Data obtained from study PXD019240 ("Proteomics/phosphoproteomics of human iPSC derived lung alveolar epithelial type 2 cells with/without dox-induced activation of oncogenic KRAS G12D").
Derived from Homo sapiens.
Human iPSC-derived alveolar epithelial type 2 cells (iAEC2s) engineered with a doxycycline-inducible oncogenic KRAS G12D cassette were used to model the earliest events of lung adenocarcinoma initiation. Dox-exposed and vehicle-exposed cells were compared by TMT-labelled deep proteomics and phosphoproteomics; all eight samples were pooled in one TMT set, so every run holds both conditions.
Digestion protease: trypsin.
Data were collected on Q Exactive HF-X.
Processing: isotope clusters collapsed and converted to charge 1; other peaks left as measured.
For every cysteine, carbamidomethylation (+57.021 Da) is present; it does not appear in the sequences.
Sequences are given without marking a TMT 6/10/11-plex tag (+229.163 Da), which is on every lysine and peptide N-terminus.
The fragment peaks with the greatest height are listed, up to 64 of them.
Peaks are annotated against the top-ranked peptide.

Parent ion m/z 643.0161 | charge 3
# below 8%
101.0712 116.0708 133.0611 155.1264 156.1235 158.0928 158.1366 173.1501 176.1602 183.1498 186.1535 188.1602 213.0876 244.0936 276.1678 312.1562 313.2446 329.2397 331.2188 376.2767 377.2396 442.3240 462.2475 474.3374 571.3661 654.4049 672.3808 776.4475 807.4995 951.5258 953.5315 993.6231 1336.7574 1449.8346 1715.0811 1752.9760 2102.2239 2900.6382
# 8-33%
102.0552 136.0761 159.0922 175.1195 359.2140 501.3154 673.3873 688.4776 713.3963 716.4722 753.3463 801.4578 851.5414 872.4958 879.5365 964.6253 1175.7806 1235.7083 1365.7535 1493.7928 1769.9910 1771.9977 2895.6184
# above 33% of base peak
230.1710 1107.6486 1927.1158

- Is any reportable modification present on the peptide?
  No, nothing to report.

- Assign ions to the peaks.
  175.1195 → y1 +R
501.3154 → y4 +VVQ
713.3963 → y6 +PD
329.2397 → b1 +V
442.3240 → b2 +L
571.3661 → b3 +E
801.4578 → b5 +TE
872.4958 → b6 +A
158.0928 → y1-NH3
654.4049 → b4-H2O
101.0712 → imm. Q
102.0552 → imm. E
230.1710 → intact tag

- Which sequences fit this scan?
  VLETEAVDQPDVVQR
Match confidence: confident